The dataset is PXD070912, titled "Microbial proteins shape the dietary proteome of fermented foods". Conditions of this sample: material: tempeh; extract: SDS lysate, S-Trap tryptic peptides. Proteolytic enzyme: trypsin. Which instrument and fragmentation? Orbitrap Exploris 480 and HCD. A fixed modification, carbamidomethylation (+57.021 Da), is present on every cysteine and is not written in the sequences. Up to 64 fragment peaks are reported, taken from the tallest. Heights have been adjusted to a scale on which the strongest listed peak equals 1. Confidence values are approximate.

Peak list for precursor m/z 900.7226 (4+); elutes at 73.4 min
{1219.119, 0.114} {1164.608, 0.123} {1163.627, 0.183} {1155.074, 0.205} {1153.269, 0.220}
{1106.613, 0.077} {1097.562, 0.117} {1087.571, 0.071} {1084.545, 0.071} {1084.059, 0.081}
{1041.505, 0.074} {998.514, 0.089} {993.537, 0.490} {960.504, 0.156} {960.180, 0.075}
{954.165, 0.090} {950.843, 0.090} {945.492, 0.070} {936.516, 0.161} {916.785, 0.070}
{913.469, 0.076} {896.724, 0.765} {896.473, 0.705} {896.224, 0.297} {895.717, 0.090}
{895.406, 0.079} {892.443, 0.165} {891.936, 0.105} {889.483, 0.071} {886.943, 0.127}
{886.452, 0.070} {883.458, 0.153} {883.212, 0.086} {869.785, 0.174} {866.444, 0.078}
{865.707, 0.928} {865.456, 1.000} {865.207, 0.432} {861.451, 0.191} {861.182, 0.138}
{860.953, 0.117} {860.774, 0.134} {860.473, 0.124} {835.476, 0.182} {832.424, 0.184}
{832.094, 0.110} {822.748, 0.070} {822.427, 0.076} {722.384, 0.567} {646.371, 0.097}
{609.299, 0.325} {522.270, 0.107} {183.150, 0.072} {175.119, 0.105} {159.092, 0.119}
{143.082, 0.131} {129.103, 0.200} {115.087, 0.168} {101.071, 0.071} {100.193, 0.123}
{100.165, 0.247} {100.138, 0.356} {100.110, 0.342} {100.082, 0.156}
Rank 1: AAPTGNERCPLTVVQSRNELDKGIGTIISSPYR
Probability correct: 0.90
PTMs: only the fixed ones; Elemental formula: C153H255N47O51S; Error: +2.4 ppm; Share of listed intensity explained: 62%; Bonds covered: 12 of 32; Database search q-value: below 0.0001; Residues whose order the peaks leave open: P3-L20, S30-Y32
Labelled peaks:
101.071: Q immonium
115.087: a2+
143.082: b2+
175.119: y1+
522.270: y4+
609.299: y5+
646.371: y12++
722.384: y6+
832.094: b23+++
832.424: b16-H2O++
835.476: y7+
865.207: y31++++
865.456: y31++++ M+1
865.707: y31++++ M+2
869.785: b24+++
896.224: precursor-H2O++++
896.473: precursor-NH3++++
896.724: precursor-NH3++++ M+1
936.516: y8+
960.180: b27+++
993.537: y9+
1097.562: b20++
1106.613: y10+
1153.269: y31+++
1155.074: b21++
1219.119: b22++